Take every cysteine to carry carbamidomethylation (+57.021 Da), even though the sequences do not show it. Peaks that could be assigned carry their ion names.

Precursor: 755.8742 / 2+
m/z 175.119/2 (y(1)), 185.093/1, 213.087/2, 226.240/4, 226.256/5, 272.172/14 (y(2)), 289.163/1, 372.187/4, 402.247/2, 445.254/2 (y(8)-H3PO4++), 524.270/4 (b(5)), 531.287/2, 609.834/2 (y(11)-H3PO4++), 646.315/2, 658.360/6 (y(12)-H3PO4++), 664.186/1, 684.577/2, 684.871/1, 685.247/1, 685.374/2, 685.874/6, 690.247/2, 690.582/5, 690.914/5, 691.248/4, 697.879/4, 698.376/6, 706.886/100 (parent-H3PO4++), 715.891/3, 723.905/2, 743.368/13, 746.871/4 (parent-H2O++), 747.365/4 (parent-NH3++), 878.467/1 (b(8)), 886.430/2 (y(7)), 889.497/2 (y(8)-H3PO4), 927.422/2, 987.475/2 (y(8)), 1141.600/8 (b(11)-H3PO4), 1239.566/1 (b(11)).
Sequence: PPTLDTPRPPS[Phospho]PR, 0.99
Chemical formula: C63H104N19O22P | Monoisotopic mass: 1509.7341 Da | Precursor mass error: -0.2 ppm | Intensity explained: 65% | Backbone bonds with an ion: 5 of 12 | Peptide ends: one end was not made by the enzyme | Order not fixed by the main ion series: P1-D5, P7-R8, P9-S11

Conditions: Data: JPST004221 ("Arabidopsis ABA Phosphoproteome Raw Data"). This sample is of Arabidopsis thaliana origin. Experimental condition: strain: Col-0; genotype: wild type; material: root; treatment: abscisic acid (ABA); dose: 50 µM; time: 0 min; extract: phosphopeptide enrichment (HAMMOC). Enzymatic digestion was performed using trypsin. Instrument and fragmentation method: Q Exactive, HCD.